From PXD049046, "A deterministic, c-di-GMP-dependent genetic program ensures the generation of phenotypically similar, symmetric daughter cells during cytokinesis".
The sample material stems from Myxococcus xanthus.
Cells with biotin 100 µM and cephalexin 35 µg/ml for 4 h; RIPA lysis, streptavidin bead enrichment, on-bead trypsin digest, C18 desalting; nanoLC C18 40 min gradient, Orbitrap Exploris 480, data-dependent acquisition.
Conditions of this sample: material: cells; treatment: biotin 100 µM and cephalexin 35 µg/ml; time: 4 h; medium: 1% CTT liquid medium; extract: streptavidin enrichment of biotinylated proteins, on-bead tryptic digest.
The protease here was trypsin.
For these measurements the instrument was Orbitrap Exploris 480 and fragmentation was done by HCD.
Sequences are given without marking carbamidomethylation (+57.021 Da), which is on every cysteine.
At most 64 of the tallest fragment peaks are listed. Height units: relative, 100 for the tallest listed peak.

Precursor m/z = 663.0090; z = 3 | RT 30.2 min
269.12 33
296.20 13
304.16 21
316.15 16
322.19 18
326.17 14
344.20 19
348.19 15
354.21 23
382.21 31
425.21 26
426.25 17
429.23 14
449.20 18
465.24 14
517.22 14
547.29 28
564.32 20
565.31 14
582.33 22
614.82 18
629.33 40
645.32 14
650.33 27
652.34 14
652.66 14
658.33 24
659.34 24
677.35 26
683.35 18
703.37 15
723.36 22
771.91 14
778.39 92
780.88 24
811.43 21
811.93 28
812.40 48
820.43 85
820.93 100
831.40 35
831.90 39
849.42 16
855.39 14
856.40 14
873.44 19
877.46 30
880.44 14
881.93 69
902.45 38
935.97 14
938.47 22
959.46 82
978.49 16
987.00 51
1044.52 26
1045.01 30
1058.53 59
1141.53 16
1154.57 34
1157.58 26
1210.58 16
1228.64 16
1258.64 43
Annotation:
426.25	y4
683.35	y6 +EQ
812.40	y7 +E
959.46	y8 +F
1058.53	y9 +V
1157.58	y10 +V
1258.64	y11 +T
771.91	y14++ +NGL
820.43	y15++ +P
547.29	y15+++
348.19	b3 +YAL
811.43	y15-H2O++
269.12	internal-PNG
382.21	internal-LPNG
582.33	internal-PNGLTV
811.93	y15-H2O++ M+1
820.93	y15++ M+1
ID: YALPNGLTVVFEEQHAAK - good
Formula: C91H139N23O27; Calculated mass: 1986.0211 Da; Precursor mass error: -8.0 ppm; Bond coverage: 9 of 17; Measured neutral mass: 1986.005 Da; Residues the ladder does not order: Y1-L3, N5-L7, E13-Q14, H15-K18